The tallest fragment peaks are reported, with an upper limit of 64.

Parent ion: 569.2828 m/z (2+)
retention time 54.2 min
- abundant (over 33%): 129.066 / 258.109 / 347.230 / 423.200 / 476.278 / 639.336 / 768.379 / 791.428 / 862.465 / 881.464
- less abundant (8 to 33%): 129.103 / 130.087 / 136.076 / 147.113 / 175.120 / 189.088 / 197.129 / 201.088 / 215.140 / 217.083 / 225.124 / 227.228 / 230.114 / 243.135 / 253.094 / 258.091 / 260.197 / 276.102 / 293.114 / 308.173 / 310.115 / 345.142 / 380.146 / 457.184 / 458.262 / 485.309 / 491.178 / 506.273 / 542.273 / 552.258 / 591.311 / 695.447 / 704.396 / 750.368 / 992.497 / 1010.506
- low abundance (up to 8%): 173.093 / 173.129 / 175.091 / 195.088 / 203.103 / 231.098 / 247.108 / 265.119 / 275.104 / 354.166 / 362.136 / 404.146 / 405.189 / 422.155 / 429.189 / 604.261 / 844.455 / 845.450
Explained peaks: 175.12 = y1 +R, 591.31 = y5, 704.40 = y6 +L, 791.43 = y7 +S, 862.47 = y8 +A, 276.10 = b3 +GSM, 844.46 = y8-H2O, 258.09 = b3-H2O
Interpretation: GSMASLDSTLR
Posterior probability: 99%
Elemental formula: C45H80N14O18S; Precursor error: +1.3 ppm; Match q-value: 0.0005; Protein: Catenin delta-1 isoform X1 (ctnnd1, A0A8M9Q686); Taxon: Danio rerio

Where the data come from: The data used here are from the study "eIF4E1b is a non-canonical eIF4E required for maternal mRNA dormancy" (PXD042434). Material from Danio rerio was analysed. The proteins underwent trypsin digestion. Ions fragmented via HCD.